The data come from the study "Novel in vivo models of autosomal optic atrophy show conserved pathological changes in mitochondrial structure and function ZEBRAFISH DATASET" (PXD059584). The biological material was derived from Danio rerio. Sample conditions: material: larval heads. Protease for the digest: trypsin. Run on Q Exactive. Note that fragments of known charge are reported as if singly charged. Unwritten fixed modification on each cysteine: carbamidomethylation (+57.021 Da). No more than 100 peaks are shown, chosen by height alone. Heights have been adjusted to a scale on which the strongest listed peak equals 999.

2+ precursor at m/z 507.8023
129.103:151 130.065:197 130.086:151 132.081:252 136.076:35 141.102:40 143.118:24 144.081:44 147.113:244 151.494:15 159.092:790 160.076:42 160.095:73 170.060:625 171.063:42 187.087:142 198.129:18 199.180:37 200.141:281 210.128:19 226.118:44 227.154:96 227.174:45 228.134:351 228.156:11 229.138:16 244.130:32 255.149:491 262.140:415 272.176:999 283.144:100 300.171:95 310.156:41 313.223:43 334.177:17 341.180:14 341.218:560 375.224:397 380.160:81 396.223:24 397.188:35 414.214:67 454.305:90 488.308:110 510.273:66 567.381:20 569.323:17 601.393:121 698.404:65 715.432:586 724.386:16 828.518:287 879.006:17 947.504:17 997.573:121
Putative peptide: WINLIIDK (confident)
PTMs: none
Calculated monoisotopic mass: 1013.5910 Da
Share of listed intensity explained: 69%
Precursor neutral mass: 1013.590 Da
Order not shown by the fragments: none
Assignments: y(1)-H2O 129.103; y(1)-NH3 130.086; y(1) 147.113; imm W 159.092; imm W isotope 160.095; int. LI-CO 199.180; int. IN-CO 200.141; int. LI 227.174; int. IN 228.134; int. IN isotope 229.138; y(2)-H2O 244.130; y(2) 262.140; a(2) 272.176; b(2) 300.171; int. INL 341.218; y(3) 375.224; b(3)-NH3 397.188; b(3) 414.214; int. INLI 454.305; y(4) 488.308; b(4)-NH3 510.273; y(5) 601.393; y(6)-NH3 698.404; y(6) 715.432; y(7) 828.518